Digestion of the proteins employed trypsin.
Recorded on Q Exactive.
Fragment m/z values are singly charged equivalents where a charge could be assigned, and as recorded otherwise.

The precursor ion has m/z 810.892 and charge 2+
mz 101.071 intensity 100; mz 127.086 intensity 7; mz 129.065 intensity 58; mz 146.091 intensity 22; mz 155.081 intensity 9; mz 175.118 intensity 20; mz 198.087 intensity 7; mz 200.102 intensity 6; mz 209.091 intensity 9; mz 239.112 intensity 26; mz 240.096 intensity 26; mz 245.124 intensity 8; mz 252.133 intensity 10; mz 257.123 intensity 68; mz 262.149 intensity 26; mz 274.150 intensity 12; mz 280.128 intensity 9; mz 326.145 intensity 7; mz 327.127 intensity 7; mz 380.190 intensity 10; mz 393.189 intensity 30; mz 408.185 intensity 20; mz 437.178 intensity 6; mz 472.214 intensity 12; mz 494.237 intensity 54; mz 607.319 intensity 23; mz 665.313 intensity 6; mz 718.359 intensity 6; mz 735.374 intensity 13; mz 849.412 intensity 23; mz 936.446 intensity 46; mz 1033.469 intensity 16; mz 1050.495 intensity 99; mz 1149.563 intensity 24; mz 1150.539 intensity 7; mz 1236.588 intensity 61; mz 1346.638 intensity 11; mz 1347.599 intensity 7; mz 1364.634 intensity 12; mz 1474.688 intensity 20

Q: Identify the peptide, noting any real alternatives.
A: GAQQSVNSNQLTMSR (confident, 99%)

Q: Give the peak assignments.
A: 101.071 [a_2]; 129.065 [b_2]; 175.118 [y_1]; 200.102 [int(AQ)]; 239.112 [b_3-H2O]; 240.096 [b_3-NH3]; 245.124 [y_2-NH3]; 257.123 [b_3]; 262.149 [y_2]; 393.189 [y_3]; 472.214 [b_5]; 494.237 [y_4]; 607.319 [y_5]; 718.359 [y_6-NH3]; 735.374 [y_6]; 849.412 [y_7]; 936.446 [y_8]; 1033.469 [y_9-NH3]; 1050.495 [y_9]; 1149.563 [y_10]; 1236.588 [y_11]; 1346.638 [y_12-H2O]; 1364.634 [y_12]; 1474.688 [y_13-H2O]

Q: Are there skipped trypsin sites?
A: It has none.

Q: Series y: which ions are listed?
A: y1, y2, y3, y4, y5, y6, y7, y8, y9, y10, y11 and y12.

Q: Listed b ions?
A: b2, b3 and b5.